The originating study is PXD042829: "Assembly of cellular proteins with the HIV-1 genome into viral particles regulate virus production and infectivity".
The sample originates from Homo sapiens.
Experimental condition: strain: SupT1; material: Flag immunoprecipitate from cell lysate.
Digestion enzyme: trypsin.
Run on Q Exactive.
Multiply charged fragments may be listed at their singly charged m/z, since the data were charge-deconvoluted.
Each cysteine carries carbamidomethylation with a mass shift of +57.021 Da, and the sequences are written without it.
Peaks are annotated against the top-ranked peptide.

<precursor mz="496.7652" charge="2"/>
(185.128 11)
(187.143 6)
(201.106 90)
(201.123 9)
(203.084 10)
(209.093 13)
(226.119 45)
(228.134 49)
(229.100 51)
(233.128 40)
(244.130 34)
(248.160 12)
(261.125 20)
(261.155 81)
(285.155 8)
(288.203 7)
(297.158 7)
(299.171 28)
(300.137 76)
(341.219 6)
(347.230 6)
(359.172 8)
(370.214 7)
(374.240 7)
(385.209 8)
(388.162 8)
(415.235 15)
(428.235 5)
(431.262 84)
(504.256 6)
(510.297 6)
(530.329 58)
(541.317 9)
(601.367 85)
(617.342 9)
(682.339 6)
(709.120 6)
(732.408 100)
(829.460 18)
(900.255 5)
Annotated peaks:
261.155  y2
374.240  y3
431.262  y4
530.329  y5
601.367  y6
732.408  y7
829.460  y8
415.235  y8(2+)
261.125  b2
244.130  y2-NH3
233.128  a2
201.106  internal PM-CO
203.084  internal MA
228.134  internal LN
229.100  internal PM
285.155  internal GLN
300.137  internal PMA
341.219  internal AVGL
359.172  internal MAVG
First choice: YPMAVGLNK, 99%
Modified residues: none | Chemical formula: C45H73N11O12S | Share of listed intensity explained: 79% | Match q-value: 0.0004 | Protein: Large ribosomal subunit protein eL36 (RPL36, Q9Y3U8) | Species: Homo sapiens | Stretches of unproven order: N8-K9